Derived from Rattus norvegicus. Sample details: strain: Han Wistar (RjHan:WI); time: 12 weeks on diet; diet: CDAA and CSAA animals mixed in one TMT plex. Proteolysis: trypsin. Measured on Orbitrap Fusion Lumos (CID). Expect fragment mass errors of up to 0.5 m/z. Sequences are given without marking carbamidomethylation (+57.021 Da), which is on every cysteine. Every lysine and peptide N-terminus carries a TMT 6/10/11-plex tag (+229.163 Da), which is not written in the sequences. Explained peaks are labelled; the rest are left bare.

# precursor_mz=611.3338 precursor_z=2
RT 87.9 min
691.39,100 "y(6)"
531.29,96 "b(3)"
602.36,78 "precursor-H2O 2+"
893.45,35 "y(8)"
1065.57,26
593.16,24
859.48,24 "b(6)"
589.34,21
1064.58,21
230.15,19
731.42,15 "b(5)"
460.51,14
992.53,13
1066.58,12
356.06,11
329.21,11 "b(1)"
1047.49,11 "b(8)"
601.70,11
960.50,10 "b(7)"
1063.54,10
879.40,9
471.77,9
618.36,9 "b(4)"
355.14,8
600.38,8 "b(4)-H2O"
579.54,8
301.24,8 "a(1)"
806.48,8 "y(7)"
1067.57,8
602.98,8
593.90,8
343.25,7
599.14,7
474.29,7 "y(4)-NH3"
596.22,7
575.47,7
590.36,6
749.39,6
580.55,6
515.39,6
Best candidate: VSDSLQTSR [confident, 99%]
Chemical formula: C47[13C]4H89N14[15N]O19 | Precursor error: -2.7 ppm | Backbone bonds with an ion: 8 of 8 | Source protein: Early endosome antigen 1 (Eea1, A0A8I6AIN6) | Residues: 1012-1020 | Taxon: Rattus norvegicus | Residues the ladder does not order: none